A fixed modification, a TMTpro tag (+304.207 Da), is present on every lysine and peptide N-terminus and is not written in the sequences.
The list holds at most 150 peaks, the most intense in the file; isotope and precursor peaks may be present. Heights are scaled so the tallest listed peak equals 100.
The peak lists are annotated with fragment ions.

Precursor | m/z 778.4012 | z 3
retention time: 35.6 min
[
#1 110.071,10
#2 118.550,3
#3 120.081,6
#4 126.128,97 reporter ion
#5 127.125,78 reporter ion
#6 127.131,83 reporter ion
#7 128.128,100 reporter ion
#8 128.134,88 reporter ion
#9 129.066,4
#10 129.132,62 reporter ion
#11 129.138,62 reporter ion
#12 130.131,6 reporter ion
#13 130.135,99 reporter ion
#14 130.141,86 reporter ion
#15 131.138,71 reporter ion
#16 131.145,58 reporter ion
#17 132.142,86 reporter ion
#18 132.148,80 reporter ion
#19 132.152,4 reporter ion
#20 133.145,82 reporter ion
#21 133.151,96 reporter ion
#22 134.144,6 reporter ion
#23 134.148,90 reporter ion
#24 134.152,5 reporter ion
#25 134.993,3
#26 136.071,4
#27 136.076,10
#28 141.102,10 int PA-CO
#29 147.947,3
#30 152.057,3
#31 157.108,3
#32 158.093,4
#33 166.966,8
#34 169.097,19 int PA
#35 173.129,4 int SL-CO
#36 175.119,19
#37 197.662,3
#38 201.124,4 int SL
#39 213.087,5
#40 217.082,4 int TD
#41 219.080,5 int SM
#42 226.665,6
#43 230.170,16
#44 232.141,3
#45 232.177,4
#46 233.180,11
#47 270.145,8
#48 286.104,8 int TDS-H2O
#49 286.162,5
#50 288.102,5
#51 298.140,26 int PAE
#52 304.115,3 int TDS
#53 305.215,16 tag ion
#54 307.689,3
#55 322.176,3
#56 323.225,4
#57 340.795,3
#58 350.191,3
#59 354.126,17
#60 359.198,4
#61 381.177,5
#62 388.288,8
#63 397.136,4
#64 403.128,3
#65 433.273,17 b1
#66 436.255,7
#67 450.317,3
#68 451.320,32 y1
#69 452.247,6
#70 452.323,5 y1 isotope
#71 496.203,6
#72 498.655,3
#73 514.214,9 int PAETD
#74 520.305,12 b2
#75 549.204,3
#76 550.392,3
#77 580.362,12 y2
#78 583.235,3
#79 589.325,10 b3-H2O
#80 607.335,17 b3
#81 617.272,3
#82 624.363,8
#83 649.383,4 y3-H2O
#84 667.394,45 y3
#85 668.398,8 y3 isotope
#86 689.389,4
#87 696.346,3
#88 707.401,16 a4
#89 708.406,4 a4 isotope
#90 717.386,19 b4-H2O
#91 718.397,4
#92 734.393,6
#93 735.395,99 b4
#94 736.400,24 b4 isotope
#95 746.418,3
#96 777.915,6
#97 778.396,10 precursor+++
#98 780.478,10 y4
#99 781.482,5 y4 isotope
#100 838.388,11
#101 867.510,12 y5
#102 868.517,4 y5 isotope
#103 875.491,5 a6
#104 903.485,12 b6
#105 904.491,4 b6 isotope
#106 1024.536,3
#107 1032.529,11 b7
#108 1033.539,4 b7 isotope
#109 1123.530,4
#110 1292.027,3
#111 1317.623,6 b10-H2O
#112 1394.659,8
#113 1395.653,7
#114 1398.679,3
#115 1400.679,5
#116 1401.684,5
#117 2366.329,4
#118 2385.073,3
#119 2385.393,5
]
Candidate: QSSQPAETDSMSLSEK
How sure: 99%
Next best: none
Monoisotopic mass: 2332.1714 Da; Mass error: +4.5 ppm; Share of listed intensity explained: 85%; Bond coverage: 11 of 15; Protein match: Zinc finger C3HC-type protein 1 (ZC3HC1, Q86WB0); Position in protein: 470-485; Taxon: Homo sapiens; Neutral mass: 2332.182 Da; Order not shown by the fragments: P5-A6, T8-M11

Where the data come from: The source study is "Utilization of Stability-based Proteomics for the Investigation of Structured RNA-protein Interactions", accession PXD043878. The sample was taken from Homo sapiens. The sample: strain: LNCaP; material: nuclear lysate. Protease: trypsin. Tandem mass spectra were obtained on Orbitrap Exploris 480 by means of HCD fragmentation.